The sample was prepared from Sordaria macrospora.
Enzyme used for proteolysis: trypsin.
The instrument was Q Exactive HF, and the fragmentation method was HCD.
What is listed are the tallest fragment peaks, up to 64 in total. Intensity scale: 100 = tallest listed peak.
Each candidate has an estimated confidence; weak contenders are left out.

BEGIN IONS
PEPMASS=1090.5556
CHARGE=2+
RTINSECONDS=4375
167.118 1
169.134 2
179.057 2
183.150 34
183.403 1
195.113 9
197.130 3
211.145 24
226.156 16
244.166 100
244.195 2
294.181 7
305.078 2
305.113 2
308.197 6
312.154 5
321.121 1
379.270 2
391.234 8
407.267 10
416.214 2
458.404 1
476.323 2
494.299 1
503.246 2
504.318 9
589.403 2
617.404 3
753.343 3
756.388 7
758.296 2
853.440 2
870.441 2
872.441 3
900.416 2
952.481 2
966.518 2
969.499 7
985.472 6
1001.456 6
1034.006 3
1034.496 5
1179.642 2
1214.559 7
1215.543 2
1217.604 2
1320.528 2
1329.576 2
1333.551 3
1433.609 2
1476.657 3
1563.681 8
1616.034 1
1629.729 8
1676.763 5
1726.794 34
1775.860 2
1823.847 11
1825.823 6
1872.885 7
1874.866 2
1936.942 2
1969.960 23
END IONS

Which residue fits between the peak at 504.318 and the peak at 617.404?
Observed 113.086, residue mass 113.084, matched to leucine or isoleucine (L/I).

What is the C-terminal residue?
Lysine (K)

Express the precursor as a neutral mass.
2179.097 Da; that is (m/z − 1.00728) times 2.

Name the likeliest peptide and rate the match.
LPPPVLSFDNVTFSYSGDPK [very strong, 99%]

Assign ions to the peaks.
167.118 (PP-CO internal), 169.134 (PV-CO internal), 183.150 (a2), 195.113 (PP internal), 197.130 (PV internal), 211.145 (b2), 226.156 (y2-H2O), 244.166 (y2), 294.181 (PPV internal), 308.197 (b3), 391.234 (PPPV internal), 407.267 (PPVL internal), 416.214 (y4), 476.323 (a5), 494.299 (PPVLS internal), 503.246 (y5), 504.318 (b5), 589.403 (a6), 617.404 (b6), 753.343 (y7), 900.416 (y8), 966.518 (b9), 985.472 (y18++), 1001.456 (y9), 1034.006 (y19++), 1179.642 (b11), 1214.559 (y11), 1329.576 (y12), 1476.657 (y13), 1563.681 (y14), 1676.763 (y15), 1775.860 (y16), 1872.885 (y17), 1936.942 (b18), 1969.960 (y18)

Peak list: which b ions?
b2, b3, b5, b6, b9, b11 and b18.

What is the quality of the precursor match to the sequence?
The error is +5.9 ppm relative to the theoretical m/z of 1090.5491.

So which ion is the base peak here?
The ion at m/z 244.166 is y2, corresponding to the last 2 residues (PK), charge 1+.